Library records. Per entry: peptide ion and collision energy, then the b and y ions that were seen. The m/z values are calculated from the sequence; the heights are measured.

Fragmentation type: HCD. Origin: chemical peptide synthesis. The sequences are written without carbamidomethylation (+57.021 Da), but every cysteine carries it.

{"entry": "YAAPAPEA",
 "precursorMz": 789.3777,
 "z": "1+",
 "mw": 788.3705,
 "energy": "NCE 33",
 "msms": [[219.098, 4, "y2"], [235.108, 10, "b2"], [306.145, 7, "b3"], [316.150, 100, "y3"], [387.187, 7, "y4"], [403.198, 10, "b4"], [474.235, 4, "b5"], [484.240, 21, "y5"], [555.277, 4, "y6"]]}

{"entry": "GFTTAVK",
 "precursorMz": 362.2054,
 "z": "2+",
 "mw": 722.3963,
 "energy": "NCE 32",
 "msms": [[147.113, 63, "y1"], [205.097, 24, "b2"], [246.181, 57, "y2"], [306.145, 5, "b3"], [317.218, 46, "y3"], [418.266, 45, "y4"], [519.314, 100, "y5"]]}

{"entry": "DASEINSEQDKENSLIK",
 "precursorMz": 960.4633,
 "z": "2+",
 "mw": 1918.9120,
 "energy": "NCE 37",
 "msms": [[147.113, 54, "y1"], [187.071, 100, "b2"], [260.197, 42, "y2"], [274.103, 59, "b3"], [373.281, 9, "y3"], [403.146, 60, "b4"], [460.313, 17, "y4"], [516.230, 12, "b5"], [574.356, 27, "y5"], [630.273, 5, "b6"], [645.830, 6, "y11++"], [702.852, 6, "y12++"], [703.398, 26, "y6"], [717.305, 10, "b7"], [831.493, 29, "y7"], [867.431, 5, "y15++"], [946.520, 17, "y8"], [1074.579, 15, "y9"], [1203.622, 17, "y10"], [1290.654, 26, "y11"], [1404.697, 29, "y12"], [1517.781, 8, "y13"]]}

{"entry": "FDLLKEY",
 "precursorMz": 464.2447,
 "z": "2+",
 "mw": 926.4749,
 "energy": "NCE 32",
 "msms": [[182.081, 33, "y1"], [263.103, 70, "b2"], [311.124, 5, "y2"], [376.187, 22, "b3"], [439.219, 100, "y3"], [552.303, 40, "y4"], [665.387, 27, "y5"], [746.408, 6, "b6"], [780.414, 31, "y6"]]}

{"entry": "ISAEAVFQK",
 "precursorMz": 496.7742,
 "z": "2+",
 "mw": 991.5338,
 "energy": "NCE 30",
 "msms": [[147.113, 5, "y1"], [201.123, 33, "b2"], [272.160, 3, "b3"], [275.171, 10, "y2"], [396.716, 1, "y7++"], [401.203, 2, "b4"], [422.240, 32, "y3"], [472.240, 2, "b5"], [521.308, 12, "y4"], [592.345, 31, "y5"], [721.388, 27, "y6"], [792.425, 69, "y7"], [879.457, 100, "y8"]]}

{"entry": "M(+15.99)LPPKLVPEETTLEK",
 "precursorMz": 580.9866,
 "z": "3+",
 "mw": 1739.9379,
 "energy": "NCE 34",
 "msms": [[147.113, 29, "y1"], [261.127, 25, "b2"], [276.155, 16, "y2"], [358.180, 4, "b3"], [389.239, 11, "y3"], [473.740, 57, "y8++"], [490.287, 11, "y4"], [583.327, 5, "b5"], [591.335, 16, "y5"], [643.864, 7, "y11++"], [692.390, 16, "y12++"], [696.411, 16, "b6"], [720.377, 23, "y6"], [733.402, 2, "b13++"], [740.917, 100, "y13++"], [795.480, 11, "b7"], [849.420, 23, "y7"], [946.473, 96, "y8"], [1045.541, 12, "y9"], [1158.625, 11, "y10"], [1286.720, 4, "y11"], [1383.773, 4, "y12"]]}

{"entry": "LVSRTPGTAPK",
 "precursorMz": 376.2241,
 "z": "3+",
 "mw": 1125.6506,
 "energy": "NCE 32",
 "msms": [[147.113, 21, "y1"], [213.160, 7, "b2"], [244.166, 100, "y2"], [285.666, 1, "y6++"], [315.203, 8, "y3"], [414.240, 2, "y8++"], [416.250, 3, "y4"], [456.293, 1, "b4"], [457.756, 51, "y9++"], [473.272, 3, "y5"], [507.291, 29, "y10++"], [570.325, 6, "y6"]]}